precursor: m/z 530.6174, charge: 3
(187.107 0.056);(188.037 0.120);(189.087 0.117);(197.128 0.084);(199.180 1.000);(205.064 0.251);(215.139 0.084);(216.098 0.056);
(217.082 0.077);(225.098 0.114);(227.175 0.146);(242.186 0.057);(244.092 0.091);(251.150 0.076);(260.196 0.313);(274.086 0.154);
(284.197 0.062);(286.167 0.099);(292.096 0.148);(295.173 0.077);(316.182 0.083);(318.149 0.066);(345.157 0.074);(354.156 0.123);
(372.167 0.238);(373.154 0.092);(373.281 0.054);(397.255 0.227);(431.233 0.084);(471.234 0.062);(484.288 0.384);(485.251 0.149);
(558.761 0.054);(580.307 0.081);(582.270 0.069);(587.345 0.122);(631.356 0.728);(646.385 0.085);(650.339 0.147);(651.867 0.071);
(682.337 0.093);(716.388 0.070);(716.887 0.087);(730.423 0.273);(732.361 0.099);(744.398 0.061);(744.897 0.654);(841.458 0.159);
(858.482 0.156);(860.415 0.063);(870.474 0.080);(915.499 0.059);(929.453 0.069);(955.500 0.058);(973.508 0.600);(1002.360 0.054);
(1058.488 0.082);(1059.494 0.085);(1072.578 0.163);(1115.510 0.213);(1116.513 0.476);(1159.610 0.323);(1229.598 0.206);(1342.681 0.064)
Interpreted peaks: [(260.196, "y2"), (397.255, "y3"), (484.288, "y4"), (631.356, "y5"), (316.182, "y5(2+)"), (730.423, "y6"), (858.482, "y7"), (973.508, "y8"), (1072.578, "y9"), (1159.610, "y10"), (580.307, "y10(2+)"), (682.337, "y12(2+)"), (227.175, "b2"), (284.197, "b3"), (431.233, "b4"), (732.361, "b7"), (860.415, "b8"), (242.186, "y2-H2O"), (841.458, "y7-NH3"), (955.500, "y8-H2O"), (650.339, "y12-CH4SO(2+)"), (199.180, "a2"), (187.107, "internal SV"), (205.064, "internal GM(ox)"), (216.098, "internal DQ-CO"), (225.098, "internal SH"), (244.092, "internal DQ"), (251.150, "internal HI"), (274.086, "internal GM(ox)S-H2O"), (292.096, "internal GM(ox)S"), (318.149, "internal IGM(ox)"), (354.156, "internal FSH-H2O"), (372.167, "internal FSH"), (471.234, "internal VFSH"), (485.251, "internal FSHI")]
Best candidate: LIGM(ox)SVDQVFSHIK
Confidence in the match: 0.99
Monoisotopic mass: 1588.8283 Da
Matched intensity: 66%
Backbone bonds with an ion: 11 of 13
Species: Chlorobaculum tepidum
Neutral mass: 1588.830 Da
Residues the ladder does not order: I13-K14

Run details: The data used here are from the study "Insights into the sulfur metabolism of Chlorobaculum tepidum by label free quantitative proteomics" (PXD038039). Sample: Chlorobaculum tepidum TLS. Sample details: material: whole cell lysate; time: 20 hours post incubation. Digestion protease: trypsin. Fragmentation method: HCD.